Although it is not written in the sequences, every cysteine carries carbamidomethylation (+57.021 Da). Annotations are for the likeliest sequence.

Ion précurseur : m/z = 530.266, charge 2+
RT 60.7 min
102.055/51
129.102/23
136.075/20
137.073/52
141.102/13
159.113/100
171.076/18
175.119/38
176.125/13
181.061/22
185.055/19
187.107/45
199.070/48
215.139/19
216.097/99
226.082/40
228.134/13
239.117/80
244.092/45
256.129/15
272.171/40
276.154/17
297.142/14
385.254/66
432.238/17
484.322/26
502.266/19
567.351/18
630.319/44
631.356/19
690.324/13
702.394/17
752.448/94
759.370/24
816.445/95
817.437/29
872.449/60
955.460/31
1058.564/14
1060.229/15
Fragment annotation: 175.12 [y1 +R], 385.25 [y3 +PL], 484.32 [y4 +V], 631.36 [y5 +M(ox)], 702.39 [y6 +A], 816.45 [y8 +GG], 244.09 [b2 +NE], 226.08 [b2-H2O], 216.10 [a2], 102.06 [E immonium]
Peptide call: NEGGAM(ox)VPLR 99%
Modifications: oxidation on M6; Elemental formula: C43H74N14O15S; Share of listed intensity explained: 34%; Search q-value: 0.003; Order not fixed by the main ion series: N1-E2, P8-L9

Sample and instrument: The specimen is from Physcomitrium patens. The sample: material: protonema; treatment: high light; time: 1 h; mixed genotypes: wild type background (plastid roGFP2 sensor line) and gr1 knockout. Cleavage enzyme: trypsin. Precursors were fragmented using HCD; instrument: Q Exactive.